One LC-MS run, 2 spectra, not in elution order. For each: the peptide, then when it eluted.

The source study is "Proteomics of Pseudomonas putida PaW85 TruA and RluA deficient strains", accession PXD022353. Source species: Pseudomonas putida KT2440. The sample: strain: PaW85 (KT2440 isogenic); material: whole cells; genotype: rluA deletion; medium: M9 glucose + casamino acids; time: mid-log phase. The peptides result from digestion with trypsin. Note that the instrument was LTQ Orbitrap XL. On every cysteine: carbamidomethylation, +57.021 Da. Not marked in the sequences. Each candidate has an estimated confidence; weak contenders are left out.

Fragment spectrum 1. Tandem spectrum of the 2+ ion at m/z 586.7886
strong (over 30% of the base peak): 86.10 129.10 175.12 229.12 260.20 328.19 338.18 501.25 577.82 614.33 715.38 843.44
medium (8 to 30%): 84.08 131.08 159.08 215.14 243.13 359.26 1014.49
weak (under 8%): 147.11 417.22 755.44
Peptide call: ASGNQTLYYR (confidence 99%)
Assignments: 86.10 immonium L/I, 131.08 a2, 159.08 b2, 175.12 y1, 215.14 int(TL), 338.18 y2, 501.25 y3, 614.33 y4, 715.38 y5, 843.44 y6, 1014.49 y8
Recorded at 69.0 min

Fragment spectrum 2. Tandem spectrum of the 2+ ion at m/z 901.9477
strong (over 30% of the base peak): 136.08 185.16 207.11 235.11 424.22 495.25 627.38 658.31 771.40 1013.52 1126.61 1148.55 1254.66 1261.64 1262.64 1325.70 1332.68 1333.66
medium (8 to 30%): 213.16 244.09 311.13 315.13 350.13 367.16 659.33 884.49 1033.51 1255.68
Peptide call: YADQAQLELIYANYK (confidence 99%)
Assignments: 136.08 immonium Y, 207.11 a2, 235.11 b2, 244.09 int(DQ), 315.13 int(ADQ), 350.13 b3, 424.22 y3, 495.25 y4, 658.31 y5, 771.40 y6, 884.49 y7, 1013.52 y8, 1126.61 y9, 1254.66 y10, 1325.70 y11
Recorded at 174.1 min